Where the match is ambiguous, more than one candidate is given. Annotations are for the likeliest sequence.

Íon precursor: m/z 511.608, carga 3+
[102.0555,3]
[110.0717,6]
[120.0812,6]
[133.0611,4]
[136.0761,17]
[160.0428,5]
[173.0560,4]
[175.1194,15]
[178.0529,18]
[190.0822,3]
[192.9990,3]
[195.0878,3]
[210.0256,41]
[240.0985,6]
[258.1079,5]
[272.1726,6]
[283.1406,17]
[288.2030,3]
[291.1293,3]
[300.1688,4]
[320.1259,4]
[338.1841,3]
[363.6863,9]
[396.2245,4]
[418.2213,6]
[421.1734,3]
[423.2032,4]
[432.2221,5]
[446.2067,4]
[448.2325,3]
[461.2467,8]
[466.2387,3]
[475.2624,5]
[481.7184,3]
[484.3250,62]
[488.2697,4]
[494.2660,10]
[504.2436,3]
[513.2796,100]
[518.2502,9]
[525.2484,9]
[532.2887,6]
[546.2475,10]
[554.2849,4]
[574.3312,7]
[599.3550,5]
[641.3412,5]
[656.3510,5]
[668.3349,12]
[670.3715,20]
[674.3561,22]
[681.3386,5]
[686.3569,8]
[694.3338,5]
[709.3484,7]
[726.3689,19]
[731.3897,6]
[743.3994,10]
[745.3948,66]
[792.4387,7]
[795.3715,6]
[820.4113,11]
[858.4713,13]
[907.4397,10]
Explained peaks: 175.1194 y1; 288.2030 y2; 484.3250 y4; 599.3550 y5; 195.0878 b2; 726.3689 b6; 363.6863 b6^2+; 432.2221 b7^2+; 525.2484 b9^2+; 709.3484 b6-NH3; 532.2887 int FRID; 110.0717 immonium H; 120.0812 immonium F
Proposed peptide: GHFRIDHADPVIR, probability 99%
Modifications: none; Chemical formula: C68H105N23O18; Calculated mass: 1531.8008 Da; Bonds covered: 7 of 12; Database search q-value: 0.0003; Protein match: NAD(P) transhydrogenase, mitochondrial (CHLRE_01g054500v5, A8JCP5); Protein's organism: Chlamydomonas reinhardtii

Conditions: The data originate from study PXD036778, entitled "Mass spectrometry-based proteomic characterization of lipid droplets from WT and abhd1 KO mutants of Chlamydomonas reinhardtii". The sample originates from Chlamydomonas reinhardtii. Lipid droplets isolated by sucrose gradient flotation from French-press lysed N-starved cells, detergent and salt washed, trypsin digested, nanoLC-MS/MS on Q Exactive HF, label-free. The sample: material: isolated lipid droplets; treatment: nitrogen starvation; genotype: wild type. The digesting enzyme was trypsin. Spectrometer: Q Exactive HF.